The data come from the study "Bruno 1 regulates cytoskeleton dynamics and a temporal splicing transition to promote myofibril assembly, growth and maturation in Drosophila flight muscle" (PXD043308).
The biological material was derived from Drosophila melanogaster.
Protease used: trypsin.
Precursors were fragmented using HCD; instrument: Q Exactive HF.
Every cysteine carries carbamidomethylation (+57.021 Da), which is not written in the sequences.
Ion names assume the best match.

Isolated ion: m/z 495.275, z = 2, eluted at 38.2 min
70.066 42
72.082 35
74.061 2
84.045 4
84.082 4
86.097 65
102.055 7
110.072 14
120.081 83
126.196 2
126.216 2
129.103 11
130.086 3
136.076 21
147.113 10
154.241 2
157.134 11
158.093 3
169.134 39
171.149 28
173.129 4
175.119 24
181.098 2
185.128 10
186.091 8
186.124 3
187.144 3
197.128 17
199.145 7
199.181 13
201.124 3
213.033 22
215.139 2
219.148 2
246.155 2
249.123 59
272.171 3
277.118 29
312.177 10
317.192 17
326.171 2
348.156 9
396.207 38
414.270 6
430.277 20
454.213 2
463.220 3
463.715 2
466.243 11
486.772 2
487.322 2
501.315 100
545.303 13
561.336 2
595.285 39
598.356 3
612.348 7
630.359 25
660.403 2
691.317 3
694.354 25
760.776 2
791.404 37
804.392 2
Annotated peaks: y1 +R (175.12); y3 +YQ (466.24); y4 +E (595.29); y5 +V (694.35); y6 +P (791.40); y6²⁺ (396.21); b2 +VV (199.15); y1-NH3 (158.09); a2 (171.15); internal PVE (326.17); P immonium (70.07); V immonium (72.08); E-H2O immonium (84.05); E immonium (102.06); Y immonium (136.08)
Interpretation: VVPVEYQR 99%
PTMs: none | Calculated mass: 988.5342 Da | Cleavages seen: 5 of 7 | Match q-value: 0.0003 | Protein match: Combover, isoform A (cmb, Q9VU76) | Location: 501-508 | Order taken from the database: Y6-Q7